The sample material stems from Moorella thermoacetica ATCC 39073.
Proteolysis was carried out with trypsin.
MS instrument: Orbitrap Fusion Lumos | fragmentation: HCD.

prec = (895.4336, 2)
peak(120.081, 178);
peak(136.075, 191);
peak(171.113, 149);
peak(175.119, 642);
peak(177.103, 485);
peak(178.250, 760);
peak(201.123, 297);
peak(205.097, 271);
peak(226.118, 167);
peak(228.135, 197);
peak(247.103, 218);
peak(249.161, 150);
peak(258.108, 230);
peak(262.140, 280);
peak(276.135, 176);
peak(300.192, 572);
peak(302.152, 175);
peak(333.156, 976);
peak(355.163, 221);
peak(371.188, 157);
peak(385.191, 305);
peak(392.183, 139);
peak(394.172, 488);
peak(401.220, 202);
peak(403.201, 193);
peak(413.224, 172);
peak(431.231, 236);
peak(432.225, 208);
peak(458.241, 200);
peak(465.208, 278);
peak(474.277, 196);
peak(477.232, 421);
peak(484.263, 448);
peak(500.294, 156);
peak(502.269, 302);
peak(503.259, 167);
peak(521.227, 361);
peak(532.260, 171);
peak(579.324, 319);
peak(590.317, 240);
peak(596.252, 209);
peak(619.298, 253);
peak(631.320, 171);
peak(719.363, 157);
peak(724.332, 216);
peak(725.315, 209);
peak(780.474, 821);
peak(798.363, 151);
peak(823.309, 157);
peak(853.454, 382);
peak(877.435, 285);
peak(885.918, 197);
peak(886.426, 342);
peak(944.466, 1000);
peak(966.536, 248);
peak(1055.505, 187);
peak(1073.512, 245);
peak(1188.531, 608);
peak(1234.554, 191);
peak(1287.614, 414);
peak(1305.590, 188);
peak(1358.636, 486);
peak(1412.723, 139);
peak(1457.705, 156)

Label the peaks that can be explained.
- y9, 944.47
- b3, 333.16
- y11, 1188.53
- y13, 1358.64
- a2, 177.10
- y5, 477.23
- y12, 1287.61
- precursor-H2O^2, 886.43
- y2, 262.14
- b2, 205.10
- y10, 1073.51
- y6, 590.32
- internal-EPQ, 355.16
- b4, 432.23
- internal-LGG, 228.14
- y10-H2O, 1055.51
- imm. F, 120.08
- b5, 503.26
- y7, 719.36
- y14, 1457.71

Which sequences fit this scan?
GFQVAVDEPQELGGTDK
Assignment confidence: confident, 99%

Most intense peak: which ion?
At m/z 944.466 the ion is y9, which denotes the last 9 residues (PQELGGTDK), charge 1+.

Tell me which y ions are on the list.
y2, y5, y6, y7, y9, y10, y11, y12, y13 and y14.